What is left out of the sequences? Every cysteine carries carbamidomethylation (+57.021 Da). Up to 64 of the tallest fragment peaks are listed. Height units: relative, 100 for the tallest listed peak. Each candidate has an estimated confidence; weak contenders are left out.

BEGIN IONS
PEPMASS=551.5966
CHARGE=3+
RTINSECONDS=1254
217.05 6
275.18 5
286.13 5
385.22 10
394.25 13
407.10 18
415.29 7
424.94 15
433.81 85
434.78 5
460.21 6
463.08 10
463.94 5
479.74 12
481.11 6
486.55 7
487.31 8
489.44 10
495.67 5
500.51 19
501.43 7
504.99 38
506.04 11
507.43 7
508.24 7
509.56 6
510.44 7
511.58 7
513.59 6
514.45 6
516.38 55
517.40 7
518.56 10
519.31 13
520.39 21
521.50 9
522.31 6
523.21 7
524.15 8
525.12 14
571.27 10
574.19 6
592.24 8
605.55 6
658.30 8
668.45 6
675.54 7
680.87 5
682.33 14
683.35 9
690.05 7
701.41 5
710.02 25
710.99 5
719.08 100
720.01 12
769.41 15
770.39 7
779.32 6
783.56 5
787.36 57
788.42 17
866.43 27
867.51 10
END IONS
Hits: {"SESRPTEPSYDEKK": 0.99}
Modifications: none
Calculated mass: 1651.7689 Da
Precursor error: -0.6 ppm
Intensity explained: 53%
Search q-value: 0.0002
From protein: Chitin synthase 1 (CHS1, P08004)
Protein positions: 1019-1032
Observed mass: 1651.768 Da
Order not fixed by the main ion series: S3-R4, P5-T6, D11-E12
Peak assignments:
217.05: b2
275.18: y2
286.13: b3-H2O
385.22: y6^2 or b7-H2O^2
394.25: b7^2
424.94: y7-H2O^2
433.81: y7^2
460.21: b4
479.74: y12^3
489.44: y8-H2O^2
519.31: y4
658.30: b6
682.33: y5
710.02: y12-H2O^2
719.08: y12^2
769.41: y6
770.39: y6+i
783.56: y13^2
787.36: b7
788.42: b7+i
866.43: y7
867.51: y7+i

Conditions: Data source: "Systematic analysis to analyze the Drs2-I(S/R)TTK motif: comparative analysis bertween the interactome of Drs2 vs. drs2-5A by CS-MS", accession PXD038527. The material is from Saccharomyces cerevisiae. Proteolysis: trypsin. Fragmentation by CID; spectra measured on LTQ Orbitrap Velos. The fragment scans are low resolution (about ±0.5 m/z).